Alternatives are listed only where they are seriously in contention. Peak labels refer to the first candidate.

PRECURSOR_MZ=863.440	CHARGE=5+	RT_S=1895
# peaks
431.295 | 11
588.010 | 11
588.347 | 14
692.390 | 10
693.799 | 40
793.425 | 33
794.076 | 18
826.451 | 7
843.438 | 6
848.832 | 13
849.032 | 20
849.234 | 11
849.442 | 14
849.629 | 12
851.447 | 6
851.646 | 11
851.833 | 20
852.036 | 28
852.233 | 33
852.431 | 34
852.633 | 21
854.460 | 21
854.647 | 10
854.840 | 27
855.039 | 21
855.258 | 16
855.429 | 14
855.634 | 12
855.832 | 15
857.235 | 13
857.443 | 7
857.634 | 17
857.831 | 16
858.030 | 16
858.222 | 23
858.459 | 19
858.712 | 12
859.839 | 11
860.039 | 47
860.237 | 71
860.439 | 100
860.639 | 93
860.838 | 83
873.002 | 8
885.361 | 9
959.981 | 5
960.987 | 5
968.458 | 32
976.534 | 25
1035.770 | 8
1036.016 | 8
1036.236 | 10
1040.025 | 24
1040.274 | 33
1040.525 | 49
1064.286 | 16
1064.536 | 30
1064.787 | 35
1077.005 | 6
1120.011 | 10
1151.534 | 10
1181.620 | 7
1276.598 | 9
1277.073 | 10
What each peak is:
693.799,y11^2
968.458,y16^2
1120.011,y19^2
1151.534,y29^3
431.295,b7^2
588.010,b14^3
692.390,b17^3
793.425,b20^3
976.534,b25^3
873.002,b14-NH3^2
859.839,parent-H2O^5
860.039,parent-NH3^5
588.347,b14^3 M+1
860.237,parent-NH3^5 M+1
860.439,parent-NH3^5 M+2
860.639,parent-NH3^5 M+3
Interpretation: RPKLPLRYPERLQNPSESSEPIPLESREEYMNGMNR (uncertain)
Measured neutral mass: 4312.164 Da

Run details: Sample species: Homo sapiens. The method of fragmentation was HCD.